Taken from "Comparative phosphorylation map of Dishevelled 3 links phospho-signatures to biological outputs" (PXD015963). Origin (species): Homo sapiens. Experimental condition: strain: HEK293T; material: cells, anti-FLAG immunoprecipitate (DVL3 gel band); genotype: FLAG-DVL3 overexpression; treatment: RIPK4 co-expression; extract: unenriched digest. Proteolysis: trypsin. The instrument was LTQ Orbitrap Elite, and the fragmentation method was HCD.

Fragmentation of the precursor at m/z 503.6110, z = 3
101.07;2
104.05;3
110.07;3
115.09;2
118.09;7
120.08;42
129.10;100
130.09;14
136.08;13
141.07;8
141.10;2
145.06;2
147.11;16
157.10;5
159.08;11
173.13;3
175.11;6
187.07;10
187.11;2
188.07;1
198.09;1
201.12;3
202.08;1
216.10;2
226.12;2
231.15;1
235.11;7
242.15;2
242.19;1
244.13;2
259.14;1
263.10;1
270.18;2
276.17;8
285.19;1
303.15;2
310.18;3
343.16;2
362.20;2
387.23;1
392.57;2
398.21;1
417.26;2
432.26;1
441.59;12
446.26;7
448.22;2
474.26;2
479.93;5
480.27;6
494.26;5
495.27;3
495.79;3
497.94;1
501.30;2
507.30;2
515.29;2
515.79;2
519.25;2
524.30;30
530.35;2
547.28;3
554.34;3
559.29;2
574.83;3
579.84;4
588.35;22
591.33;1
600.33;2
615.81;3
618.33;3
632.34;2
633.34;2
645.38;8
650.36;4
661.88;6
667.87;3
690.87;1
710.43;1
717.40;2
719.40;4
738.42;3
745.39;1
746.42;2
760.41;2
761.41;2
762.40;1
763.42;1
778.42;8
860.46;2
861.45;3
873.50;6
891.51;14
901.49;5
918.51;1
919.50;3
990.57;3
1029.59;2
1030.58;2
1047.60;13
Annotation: {"y1-H2O": 129.10, "imm. F": 120.08, "y9²⁺": 524.30, "y10²⁺": 588.35, "y1": 147.11, "y1-NH3": 130.09, "y7": 891.51, "y9": 1047.60, "imm. Y": 136.08, "y11³⁺": 441.59, "a2": 159.08, "b2": 187.07, "internal-FK": 276.17, "y6": 778.42, "internal-DF-CO": 235.11, "y7²⁺": 446.26, "y11²⁺": 661.88, "y12³⁺ isotope": 480.27, "y7-H2O": 873.50, "y4": 494.26, "y12³⁺": 479.93, "internal-GV": 157.10, "y5": 650.36, "y10-NH3²⁺": 579.84, "y12²⁺": 719.40, "y8²⁺": 495.79, "y2": 310.18, "y8": 990.57, "b6": 618.33, "y9-NH3²⁺": 515.79, "b11²⁺": 600.33, "y9-NH3": 1030.58, "y9-H2O": 1029.59, "internal-LQ": 242.15, "y9-H2O²⁺": 515.29, "y10³⁺": 392.57, "y6-H2O": 760.41, "internal-DFKG": 448.22, "imm. Q": 101.07, "internal-GVL": 270.18, "y5-NH3": 633.34, "internal-KGV": 285.19, "b11-H2O²⁺": 591.33, "internal-FKGV": 432.26, "p-NH3³⁺": 497.94, "internal-DF": 263.10}
Likeliest peptide: ADFKGVLQRPSYK
Confidence: 99%
Modifications: none
Elemental formula: C69H109N19O19
Monoisotopic mass: 1507.8147 Da
Error: -2.3 ppm
Intensity explained: 76%
Bond coverage: 11 of 12
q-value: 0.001
Protein: Segment polarity protein dishevelled homolog DVL-3 (DVL3, Q92997)
Species: Homo sapiens
Cleavage: one end was not made by the enzyme